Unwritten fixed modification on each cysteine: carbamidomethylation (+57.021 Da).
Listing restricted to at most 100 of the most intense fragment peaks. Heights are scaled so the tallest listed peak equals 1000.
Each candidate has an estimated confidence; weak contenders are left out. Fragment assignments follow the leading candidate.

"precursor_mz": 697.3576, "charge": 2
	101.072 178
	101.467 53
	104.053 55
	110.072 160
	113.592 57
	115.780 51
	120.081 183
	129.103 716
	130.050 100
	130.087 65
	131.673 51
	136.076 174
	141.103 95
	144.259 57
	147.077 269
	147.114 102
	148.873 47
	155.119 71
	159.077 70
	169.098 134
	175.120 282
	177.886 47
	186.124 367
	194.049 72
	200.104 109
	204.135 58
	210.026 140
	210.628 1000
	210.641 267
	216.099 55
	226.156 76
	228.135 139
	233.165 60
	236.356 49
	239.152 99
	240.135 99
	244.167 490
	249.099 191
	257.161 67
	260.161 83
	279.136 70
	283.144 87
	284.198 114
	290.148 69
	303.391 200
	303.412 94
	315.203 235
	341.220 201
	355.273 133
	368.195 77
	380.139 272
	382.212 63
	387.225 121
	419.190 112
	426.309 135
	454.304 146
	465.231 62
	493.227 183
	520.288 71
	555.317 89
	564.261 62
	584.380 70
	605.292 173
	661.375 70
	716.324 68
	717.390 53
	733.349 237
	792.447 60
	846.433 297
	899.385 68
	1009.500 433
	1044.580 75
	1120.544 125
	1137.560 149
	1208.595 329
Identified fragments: imm. Q at 101.072, imm. Y at 136.076, b2-NH3+ at 169.098, y1+ at 175.120, b2+ at 186.124, b3-H2O+ at 239.152, b3-NH3+ at 240.135, b3+ at 257.161, y2+ at 290.148, b4-NH3+ at 368.195, y3+ at 419.190, y5+ at 605.292, b6+ at 661.375, y6-NH3+ at 716.324, y6+ at 733.349, y7+ at 846.433, y8+ at 1009.500, y9+ at 1137.560, y10+ at 1208.595
Best hit: GKAQYLQSVEDR [confident]
Modifications: none
Elemental formula: C59H96N18O21
Calculated monoisotopic mass: 1392.6997 Da
Matched intensity: 30%
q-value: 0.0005
Protein: Succinate dehydrogenase [ubiquinone] iron-sulfur subunit, mitochondrial (SdhB, P21914)
Residues: 175-186
Taxon: Drosophila melanogaster
Precursor neutral mass: 1392.701 Da
Stretches of unproven order: G1-K2, S8-V9

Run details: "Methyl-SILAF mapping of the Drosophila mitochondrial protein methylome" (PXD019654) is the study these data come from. Taxon: Drosophila melanogaster. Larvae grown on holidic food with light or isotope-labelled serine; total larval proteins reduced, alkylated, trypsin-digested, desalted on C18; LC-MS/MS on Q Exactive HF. Digest: trypsin. Fragmented using HCD.